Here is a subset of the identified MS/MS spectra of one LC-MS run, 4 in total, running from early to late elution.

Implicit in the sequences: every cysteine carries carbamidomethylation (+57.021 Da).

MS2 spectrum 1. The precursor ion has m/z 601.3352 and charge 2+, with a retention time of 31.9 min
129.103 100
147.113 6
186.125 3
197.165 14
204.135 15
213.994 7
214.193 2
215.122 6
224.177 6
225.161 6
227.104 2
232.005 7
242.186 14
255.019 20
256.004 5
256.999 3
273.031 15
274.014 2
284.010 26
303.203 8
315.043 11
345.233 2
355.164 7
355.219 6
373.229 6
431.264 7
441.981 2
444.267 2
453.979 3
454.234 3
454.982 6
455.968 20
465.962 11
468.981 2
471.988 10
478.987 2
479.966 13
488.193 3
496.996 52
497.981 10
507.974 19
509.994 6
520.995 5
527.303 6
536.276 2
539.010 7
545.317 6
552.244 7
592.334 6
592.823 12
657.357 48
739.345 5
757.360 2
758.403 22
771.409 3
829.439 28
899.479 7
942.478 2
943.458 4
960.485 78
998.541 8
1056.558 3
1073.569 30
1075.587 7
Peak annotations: 129.10 y1-H2O | 147.11 y1 | 186.13 y2-H2O | 204.14 y2 | 214.19 a2 | 224.18 b2-H2O | 225.16 b2-NH3 | 227.10 internal PE | 242.19 b2 | 303.20 y3 | 345.23 a3 | 355.16 internal PEQ | 355.22 b3-H2O | 373.23 b3 | 431.26 y4 | 444.27 b4 | 454.23 internal PEQV | 527.30 b5-H2O | 545.32 b5 | 592.33 precursor-H2O^2 | 592.82 precursor-NH3^2 | 657.36 y6 | 758.40 y7 | 771.41 b7 | 829.44 y8 | 899.48 b8 | 942.48 y9-H2O | 943.46 y9-NH3 | 960.49 y9 | 998.54 b9 | 1056.56 y10-NH3 | 1073.57 y10
Candidate peptides: {"KIMATPEQVGK": "very strong, 99%"}
Modifications: none; Calculated monoisotopic mass: 1200.6536 Da; Mass error: +1.8 ppm

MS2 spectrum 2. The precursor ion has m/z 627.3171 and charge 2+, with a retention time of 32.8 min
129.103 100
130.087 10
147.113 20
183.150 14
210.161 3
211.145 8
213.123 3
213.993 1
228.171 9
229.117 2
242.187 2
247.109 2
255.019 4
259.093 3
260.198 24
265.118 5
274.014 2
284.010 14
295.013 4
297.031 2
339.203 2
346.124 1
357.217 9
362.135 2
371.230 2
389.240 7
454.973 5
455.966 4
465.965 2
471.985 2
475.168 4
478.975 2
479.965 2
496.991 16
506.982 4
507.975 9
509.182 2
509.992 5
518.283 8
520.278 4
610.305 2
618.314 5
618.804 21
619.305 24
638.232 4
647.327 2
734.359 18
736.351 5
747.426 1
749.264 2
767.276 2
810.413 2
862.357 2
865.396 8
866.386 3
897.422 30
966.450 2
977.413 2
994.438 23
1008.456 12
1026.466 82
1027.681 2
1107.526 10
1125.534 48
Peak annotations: 129.10 y1-H2O | 130.09 y1-NH3 | 147.11 y1 | 210.16 b2-H2O | 211.15 b2-NH3 | 228.17 b2 | 229.12 internal VE | 242.19 y2-H2O | 259.09 internal EE | 260.20 y2 | 339.20 b3-H2O | 346.12 internal SEE | 357.22 b3 | 371.23 y3-H2O | 389.24 y3 | 475.17 internal SEEE | 518.28 y4 | 520.28 b4 | 618.31 precursor-H2O^2 | 618.80 precursor-NH3^2 | 619.31 precursor-NH3^2+i | 647.33 y5 | 734.36 y6 | 736.35 b6 | 865.40 b7 | 897.42 y7 | 966.45 a8 | 977.41 b8-NH3 | 994.44 b8 | 1008.46 y8-H2O | 1026.47 y8 | 1107.53 b9 | 1125.53 y9
Candidate peptides: {"KVEYSEEELK": "very strong, 99%"}
Modifications: none; Calculated monoisotopic mass: 1252.6187 Da; Mass error: +0.8 ppm

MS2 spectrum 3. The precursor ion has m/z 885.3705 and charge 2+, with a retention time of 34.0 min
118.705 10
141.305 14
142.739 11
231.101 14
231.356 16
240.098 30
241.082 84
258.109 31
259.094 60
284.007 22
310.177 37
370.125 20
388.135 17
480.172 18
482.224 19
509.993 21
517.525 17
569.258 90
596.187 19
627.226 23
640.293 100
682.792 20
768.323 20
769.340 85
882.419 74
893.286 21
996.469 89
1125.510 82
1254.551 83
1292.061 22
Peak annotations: 231.10 a2 | 240.10 internal EQ-H2O | 241.08 b2-H2O | 258.11 internal EQ | 259.09 b2 | 310.18 y2 | 370.13 b3-H2O | 388.14 b3 | 482.22 y4 | 569.26 y5 | 627.23 b5-H2O | 640.29 y6 | 682.79 y12-H2O^2 | 769.34 y7 | 882.42 y8 | 996.47 y9 | 1125.51 y10 | 1254.55 y11
Candidate peptides: {"EEEQEENLEASGDYK": "very strong, 99%"}
Modifications: none; Calculated monoisotopic mass: 1768.7275 Da; Mass error: -0.6 ppm

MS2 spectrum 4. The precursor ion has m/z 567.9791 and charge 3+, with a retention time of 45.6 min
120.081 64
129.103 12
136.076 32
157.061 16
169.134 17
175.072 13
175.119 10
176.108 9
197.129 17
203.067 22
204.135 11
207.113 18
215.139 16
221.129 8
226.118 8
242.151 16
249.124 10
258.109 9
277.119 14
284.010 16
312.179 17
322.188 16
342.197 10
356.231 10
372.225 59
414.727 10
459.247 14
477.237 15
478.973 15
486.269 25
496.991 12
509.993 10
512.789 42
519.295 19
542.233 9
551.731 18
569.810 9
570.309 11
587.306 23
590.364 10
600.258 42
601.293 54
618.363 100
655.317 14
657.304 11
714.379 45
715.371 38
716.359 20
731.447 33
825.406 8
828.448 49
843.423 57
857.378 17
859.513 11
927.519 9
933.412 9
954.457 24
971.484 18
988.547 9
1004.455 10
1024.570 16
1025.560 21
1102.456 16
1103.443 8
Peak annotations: 129.10 y1-H2O | 136.08 Y immonium | 226.12 b2-NH3 | 356.23 b3 | 372.23 y4 | 477.24 y9-H2O^2 | 486.27 y5 | 519.30 b4 | 590.36 a5 | 601.29 y6 | 618.36 b5 | 714.38 y7 | 731.45 b6 | 825.41 y8-H2O | 843.42 y8 | 859.51 b7 | 954.46 y9-NH3 | 971.48 y9 | 988.55 b8
Candidate peptides: {"KNIYVLQELDNPGAK": "very strong, 99%"}
Modifications: none; Calculated monoisotopic mass: 1700.9097 Da; Mass error: +3.4 ppm

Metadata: The sample analysed here came from Homo sapiens. How were the ions fragmented? By HCD.